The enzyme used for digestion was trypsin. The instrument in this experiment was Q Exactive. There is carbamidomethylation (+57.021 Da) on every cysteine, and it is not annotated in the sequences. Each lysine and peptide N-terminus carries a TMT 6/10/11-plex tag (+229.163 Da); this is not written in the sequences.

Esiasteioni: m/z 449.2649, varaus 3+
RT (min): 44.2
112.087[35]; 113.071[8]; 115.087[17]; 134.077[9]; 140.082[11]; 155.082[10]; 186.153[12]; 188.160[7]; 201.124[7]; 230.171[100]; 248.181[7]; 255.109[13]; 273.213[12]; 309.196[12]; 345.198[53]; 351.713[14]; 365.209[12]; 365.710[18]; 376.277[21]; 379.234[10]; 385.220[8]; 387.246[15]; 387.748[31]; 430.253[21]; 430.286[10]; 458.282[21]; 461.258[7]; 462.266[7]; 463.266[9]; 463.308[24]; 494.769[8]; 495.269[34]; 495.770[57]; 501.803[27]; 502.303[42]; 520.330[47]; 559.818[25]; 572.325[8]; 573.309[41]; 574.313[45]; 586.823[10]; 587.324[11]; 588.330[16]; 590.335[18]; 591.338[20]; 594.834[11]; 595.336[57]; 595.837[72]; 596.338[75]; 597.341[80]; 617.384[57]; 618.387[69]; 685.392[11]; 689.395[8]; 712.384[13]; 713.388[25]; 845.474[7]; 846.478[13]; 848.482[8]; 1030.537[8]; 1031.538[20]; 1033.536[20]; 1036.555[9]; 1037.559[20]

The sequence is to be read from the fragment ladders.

With m/z 449.2649 and charge 3+, the precursor has a neutral mass of 1344.773 Da.

y ladder from the C-terminus, baseline water + proton = 19.018:
y1 376.277: +357.259 = K(+229.16)
y2 463.308: +87.031 = S
y3 520.330: +57.022 = G
y4 617.384: +97.054 = P
End of the y ladder to MH+: 728.40 = a stretch that the mass alone does not identify

b series (read from the N-terminus; start 1.007, a proton):
b1 345.198: +344.191 = D with the terminal +229.16
b2 458.282: +113.084 = L/I
b3 573.309: +115.027 = D

The complement of y 617.384 lies 156.09 from b 573.309: R

With a calculated mass of 1344.777 Da, DLDRPGSK is the matched peptide. The masses do not tell L from I, so that choice is not read from the ladders.

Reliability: very strong, 99%
Marked peaks:
  112.09 immonium R-17
  230.17 tag ion
  309.20 y4^2
  345.20 b1
  365.21 b4^2
  376.28 y1
  385.22 int. LDR
  387.25 y5^2
  430.29 a2
  458.28 b2
  463.31 y2
  520.33 y3
  573.31 b3
  617.38 y4
  712.38 b4-17